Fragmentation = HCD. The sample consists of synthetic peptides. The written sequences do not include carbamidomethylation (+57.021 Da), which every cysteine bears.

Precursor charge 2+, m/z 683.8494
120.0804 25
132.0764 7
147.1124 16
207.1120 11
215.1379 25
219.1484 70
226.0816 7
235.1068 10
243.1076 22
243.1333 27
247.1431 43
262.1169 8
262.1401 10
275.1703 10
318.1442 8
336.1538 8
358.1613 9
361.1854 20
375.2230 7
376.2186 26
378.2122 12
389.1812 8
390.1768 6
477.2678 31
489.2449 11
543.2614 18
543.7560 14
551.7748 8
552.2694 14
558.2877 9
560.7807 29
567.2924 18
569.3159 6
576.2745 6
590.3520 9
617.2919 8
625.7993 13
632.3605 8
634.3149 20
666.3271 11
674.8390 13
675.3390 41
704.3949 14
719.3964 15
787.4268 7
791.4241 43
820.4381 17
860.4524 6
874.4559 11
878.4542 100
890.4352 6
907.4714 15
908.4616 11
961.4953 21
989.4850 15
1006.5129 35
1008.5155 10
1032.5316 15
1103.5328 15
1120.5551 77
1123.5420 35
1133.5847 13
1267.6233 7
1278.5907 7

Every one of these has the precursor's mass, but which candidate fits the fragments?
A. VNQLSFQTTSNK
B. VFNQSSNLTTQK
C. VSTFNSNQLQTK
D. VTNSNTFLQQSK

B
Matched b and y ion counts: 3 for A, 18 for B, 4 for C and 4 for D.

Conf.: confident
What each peak is:
| m/z | ion |
|---|---|
| 147.11 | y1 |
| 275.17 | y2 |
| 376.22 | y3 |
| 477.27 | y4 |
| 590.35 | y5 |
| 704.39 | y6 |
| 791.42 | y7 |
| 878.45 | y8 |
| 1006.51 | y9 |
| 1120.56 | y10 |
| 560.78 | y10^2+ |
| 1267.62 | y11 |
| 634.31 | y11^2+ |
| 247.14 | b2 |
| 361.19 | b3 |
| 489.24 | b4 |
| 576.27 | b5 |
| 890.44 | b8 |
| 860.45 | y8-H2O |
| 989.49 | y9-NH3 |
| 1103.53 | y10-NH3 |
| 551.77 | y10-H2O^2+ |
| 552.27 | y10-NH3^2+ |
| 625.80 | y11-NH3^2+ |
| 219.15 | a2 |
| 674.84 | precursor-H2O^2+ |
| 675.34 | precursor-NH3^2+ |
| 215.14 | int(LT) |
| 243.11 | int(NQ) |
| 262.12 | int(FN) |
| 390.18 | int(FNQ) |
| 120.08 | imm(F) |